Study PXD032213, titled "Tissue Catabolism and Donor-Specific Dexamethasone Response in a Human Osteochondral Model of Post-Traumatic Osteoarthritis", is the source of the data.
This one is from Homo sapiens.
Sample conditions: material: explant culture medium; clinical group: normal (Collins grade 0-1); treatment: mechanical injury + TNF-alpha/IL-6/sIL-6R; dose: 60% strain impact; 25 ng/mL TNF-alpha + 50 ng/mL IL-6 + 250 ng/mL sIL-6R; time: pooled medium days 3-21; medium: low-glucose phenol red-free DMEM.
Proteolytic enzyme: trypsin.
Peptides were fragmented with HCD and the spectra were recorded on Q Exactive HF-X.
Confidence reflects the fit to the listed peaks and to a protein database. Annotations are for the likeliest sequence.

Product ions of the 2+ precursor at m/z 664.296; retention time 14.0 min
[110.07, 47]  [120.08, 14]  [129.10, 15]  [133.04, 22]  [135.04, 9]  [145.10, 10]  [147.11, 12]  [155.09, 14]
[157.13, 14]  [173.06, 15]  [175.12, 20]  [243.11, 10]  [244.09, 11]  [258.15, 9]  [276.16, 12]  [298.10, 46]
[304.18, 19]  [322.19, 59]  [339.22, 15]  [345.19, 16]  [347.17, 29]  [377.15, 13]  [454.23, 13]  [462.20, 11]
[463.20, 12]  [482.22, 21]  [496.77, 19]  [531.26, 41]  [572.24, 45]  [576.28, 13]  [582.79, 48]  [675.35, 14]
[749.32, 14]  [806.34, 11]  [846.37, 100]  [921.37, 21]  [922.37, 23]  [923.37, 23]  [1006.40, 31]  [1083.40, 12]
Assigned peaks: 110.07 (imm(H)) | 129.10 (y1-H2O) | 133.04 (imm(C(cam))) | 147.11 (y1) | 157.13 (a2) | 258.15 (y2-H2O) | 276.16 (y2) | 298.10 (int(HC[Carbamidomethyl])) | 304.18 (b3-H2O) | 322.19 (b3) | 454.23 (a4) | 462.20 (b8++) | 482.22 (b4) | 572.24 (y9++) | 749.32 (y6) | 846.37 (y7) | 1006.40 (y8)
Rank 1: AIHC[Carbamidomethyl]PPC[Carbamidomethyl]SEEK (confidence 99%)
PTMs: carbamidomethylation on C4 and carbamidomethylation on C7 | Molecular formula: C54H86N16O19S2 | Matched intensity: 54% | Cleavages seen: 7 of 10 | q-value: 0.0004 | Peptide ends: one end was not made by the enzyme | Stretches of unproven order: A1-I2, P6-S8